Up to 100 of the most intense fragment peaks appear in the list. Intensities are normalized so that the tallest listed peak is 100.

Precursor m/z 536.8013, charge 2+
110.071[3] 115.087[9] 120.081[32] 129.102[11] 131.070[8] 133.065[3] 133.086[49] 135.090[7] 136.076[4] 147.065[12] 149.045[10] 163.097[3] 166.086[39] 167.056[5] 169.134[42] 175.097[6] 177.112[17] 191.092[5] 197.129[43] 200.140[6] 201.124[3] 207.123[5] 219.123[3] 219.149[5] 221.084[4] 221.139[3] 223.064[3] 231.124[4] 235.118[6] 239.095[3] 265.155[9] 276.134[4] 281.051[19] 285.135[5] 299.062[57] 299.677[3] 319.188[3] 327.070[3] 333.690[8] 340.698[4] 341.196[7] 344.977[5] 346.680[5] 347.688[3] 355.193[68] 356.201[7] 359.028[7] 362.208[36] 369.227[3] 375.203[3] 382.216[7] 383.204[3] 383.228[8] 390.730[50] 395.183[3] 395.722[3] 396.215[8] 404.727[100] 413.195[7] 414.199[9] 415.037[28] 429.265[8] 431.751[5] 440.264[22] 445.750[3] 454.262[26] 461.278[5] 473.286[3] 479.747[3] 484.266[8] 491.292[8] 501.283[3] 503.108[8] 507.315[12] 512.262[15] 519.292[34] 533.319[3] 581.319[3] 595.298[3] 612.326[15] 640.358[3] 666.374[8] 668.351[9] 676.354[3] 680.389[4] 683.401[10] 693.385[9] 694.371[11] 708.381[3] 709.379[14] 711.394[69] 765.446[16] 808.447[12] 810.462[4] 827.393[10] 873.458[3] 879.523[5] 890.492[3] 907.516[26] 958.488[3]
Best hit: AKHFQVPVF - confident
Modified residues: none
Molecular formula: C53H77N13O11
Calculated monoisotopic mass: 1071.5866 Da
Intensity explained: 39%
Cleavages seen: 7 of 8
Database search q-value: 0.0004
From protein: Oncoprotein-induced transcript 3 protein (OIT3, Q8WWZ8)
Location: 473-481
Protein's organism: Homo sapiens
Measured neutral mass: 1071.588 Da
Ion assignments: 166.086 y1 | 265.155 y2 | 362.208 y3 | 461.278 y4 | 873.458 y7 | 501.283 y8++ | 200.140 b2 | 484.266 b4 | 612.326 b5 | 711.394 b6 | 356.201 b6++ | 808.447 b7 | 404.727 b7++ | 907.516 b8 | 454.262 b8++ | 319.188 b3-H2O | 595.298 b5-NH3 | 693.385 b6-H2O | 694.371 b6-NH3 | 347.688 b6-NH3++ | 395.722 b7-H2O++ | 396.215 b7-NH3++ | 890.492 b8-NH3 | 445.750 b8-NH3++ | 683.401 a6 | 879.523 a8 | 375.203 internal FQV | 413.195 internal HFQ | 512.262 internal HFQV | 110.071 H immonium | 120.081 F immonium

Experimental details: Material from Homo sapiens was analysed. Sample details: extract: HLA-I bound peptides (immunoprecipitation). Protease treatment was omitted before the peptides were measured. Tandem mass spectra were obtained on Orbitrap Fusion Lumos by means of HCD fragmentation.